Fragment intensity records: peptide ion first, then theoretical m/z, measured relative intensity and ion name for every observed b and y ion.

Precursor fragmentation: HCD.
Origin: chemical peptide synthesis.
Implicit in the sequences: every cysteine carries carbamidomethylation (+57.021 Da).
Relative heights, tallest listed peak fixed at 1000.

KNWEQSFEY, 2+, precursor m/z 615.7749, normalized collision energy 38
(182.081,1000)(y1) (243.145,110)(b2)
(311.124,30)(y2) (343.666,20)(b5^2+)
(387.182,20)(b6^2+) (429.224,120)(b3)
(525.238,20)(b8^2+) (558.267,130)(b4)
(686.326,90)(b5) (773.358,140)(b6)
(920.426,50)(b7) (1049.469,20)(b8)

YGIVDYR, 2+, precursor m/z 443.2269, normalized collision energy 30
(175.119,80)(y1) (221.092,230)(b2)
(333.184,50)(y5^2+) (334.176,70)(b3)
(338.182,1000)(y2) (453.209,260)(y3)
(552.278,460)(y4) (665.362,240)(y5)
(722.383,790)(y6)

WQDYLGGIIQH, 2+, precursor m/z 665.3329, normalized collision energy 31
(156.077,1000)(y1) (284.135,220)(y2)
(315.145,350)(b2) (397.219,270)(y3)
(430.172,240)(b3) (567.325,120)(y5)
(593.235,50)(b4) (624.346,690)(y6)
(737.430,330)(y7) (900.494,230)(y8)
(1015.521,700)(y9) (1143.579,70)(y10)

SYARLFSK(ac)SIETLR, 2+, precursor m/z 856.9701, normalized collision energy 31
(175.119,1000)(y1) (251.103,470)(b2)
(288.203,70)(y2) (322.140,210)(b3)
(389.251,800)(y3) (478.241,390)(b4)
(518.293,170)(y4) (541.785,70)(b9^2+)
(591.325,60)(b5) (631.377,50)(y5)
(662.848,160)(b11^2+) (696.404,90)(y11^2+)
(718.409,300)(y6) (731.922,220)(y12^2+)
(738.393,240)(b6) (825.425,80)(b7)
(888.515,250)(y7) (975.547,810)(y8)
(995.531,260)(b8) (1082.563,270)(b9)
(1122.615,860)(y9) (1195.647,220)(b10)
(1235.699,940)(y10) (1324.690,720)(b11)
(1425.737,230)(b12) (1538.821,350)(b13)

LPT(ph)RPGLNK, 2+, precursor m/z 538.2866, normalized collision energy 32
(147.113,870)(y1) (211.144,600)(b2)
(261.156,520)(y2) (342.711,200)(y6^2+)
(351.670,40)(b6^2+) (374.240,40)(y3)
(392.158,150)(b3) (408.212,30)(b7^2+)
(465.234,90)(b8^2+) (481.745,770)(y8^2+)
(528.314,1000)(y5) (548.259,250)(b4)
(684.415,450)(y6) (702.333,70)(b6)
(815.418,180)(b7) (929.460,150)(b8)
(962.482,70)(y8)

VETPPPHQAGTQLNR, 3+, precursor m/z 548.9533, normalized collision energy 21
(229.118,420)(b2) (330.166,170)(b3)
(444.238,10)(y8^2+) (561.294,30)(y10^2+)
(609.821,170)(y11^2+) (658.347,850)(y12^2+)
(688.374,10)(y6) (708.871,1000)(y13^2+)
(773.392,80)(y14^2+)

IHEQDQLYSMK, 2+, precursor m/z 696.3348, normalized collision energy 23
(147.113,60)(y1) (251.150,760)(b2)
(278.153,50)(y2) (365.185,160)(y3)
(380.193,200)(b3) (508.251,50)(b4)
(528.249,80)(y4) (623.278,90)(b5)
(639.793,1000)(y10^2+) (641.333,50)(y5)
(751.337,40)(b6) (769.391,90)(y6)
(864.421,100)(b7) (884.418,90)(y7)
(1012.477,190)(y8) (1027.484,110)(b8)
(1114.516,50)(b9) (1141.519,910)(y9)
(1245.557,30)(b10)

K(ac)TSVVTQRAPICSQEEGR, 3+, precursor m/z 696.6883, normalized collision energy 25
(232.140,20)(y2) (272.160,250)(b2)
(359.193,60)(b3) (433.177,10)(y7^2+)
(458.261,50)(b4) (471.772,30)(b8^2+)
(490.226,10)(y4) (507.291,50)(b9^2+)
(538.245,40)(y9^2+) (557.329,40)(b5)
(612.359,20)(b11^2+) (651.815,40)(y11^2+)
(692.374,10)(b12^2+) (705.316,20)(y6)
(715.844,60)(y12^2+) (766.368,350)(y13^2+)
(815.902,480)(y14^2+) (865.436,170)(y15^2+)
(908.952,1000)(y16^2+) (959.476,210)(y17^2+)
(978.431,10)(y8) (1013.574,20)(b9)
(1075.484,40)(y9) (1146.521,10)(y10)

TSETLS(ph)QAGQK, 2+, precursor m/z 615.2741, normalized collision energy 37
(147.113,1000)(y1) (189.087,560)(b2)
(318.130,230)(b3) (332.193,500)(y3)
(403.230,460)(y4) (698.287,160)(y6)

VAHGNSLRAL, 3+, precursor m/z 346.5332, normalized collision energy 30
(132.102,230)(y1) (154.589,40)(b3^2+)
(171.113,60)(b2) (203.139,60)(y2)
(308.172,120)(b3) (359.240,950)(y3)
(365.193,70)(b4) (418.230,70)(b8^2+)
(434.243,650)(y8^2+) (469.762,220)(y9^2+)
(472.324,350)(y4) (479.236,110)(b5)
(559.356,280)(y5) (566.268,100)(b6)
(673.399,150)(y6) (730.421,1000)(y7)

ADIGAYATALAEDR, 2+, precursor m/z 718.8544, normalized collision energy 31
(175.119,310)(y1) (187.071,110)(b2)
(290.146,130)(y2) (300.155,70)(b3)
(357.177,250)(b4) (419.188,70)(y3)
(428.214,240)(b5) (490.226,260)(y4)
(591.277,80)(b6) (603.310,270)(y5)
(662.314,40)(b7) (674.347,370)(y6)
(763.362,20)(b8) (775.394,700)(y7)
(834.399,30)(b9) (846.432,940)(y8)
(1009.495,1000)(y9) (1080.532,310)(y10)
(1137.553,830)(y11) (1250.638,30)(y12)

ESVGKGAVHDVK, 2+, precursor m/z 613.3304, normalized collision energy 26
(147.113,190)(y1) (217.082,110)(b2)
(246.181,1000)(y2) (316.150,40)(b3)
(361.208,160)(y3) (455.759,140)(y9^2+)
(490.743,360)(b10^2+) (498.267,130)(y4)
(501.267,80)(b5) (505.293,410)(y10^2+)
(540.278,620)(b11^2+) (548.809,330)(y11^2+)
(597.336,80)(y5) (629.325,70)(b7)
(725.394,460)(y7) (728.394,80)(b8)
(853.489,110)(y8) (865.453,120)(b9)
(910.510,290)(y9) (980.480,730)(b10)
(1079.548,120)(b11)

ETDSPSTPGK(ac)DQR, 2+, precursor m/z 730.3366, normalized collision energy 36
(175.119,70)(y1) (231.098,50)(b2)
(303.178,480)(y2) (346.124,40)(b3)
(371.696,90)(y6^2+) (418.204,50)(y3)
(422.220,30)(y7^2+) (433.157,20)(b4)
(514.262,30)(y9^2+) (588.310,20)(y4)
(645.331,80)(y5) (742.384,1000)(y6)
(843.432,130)(y7) (930.464,210)(y8)
(1027.517,570)(y9) (1114.549,90)(y10)
(1229.576,70)(y11)

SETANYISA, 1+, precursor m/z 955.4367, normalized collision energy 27
(177.087,20)(y2) (217.082,60)(b2)
(290.171,30)(y3) (318.130,130)(b3)
(389.167,70)(b4) (453.234,20)(y4)
(503.210,230)(b5) (567.277,20)(y5)
(666.273,1000)(b6) (739.362,10)(y7)
(779.357,250)(b7) (866.389,60)(b8)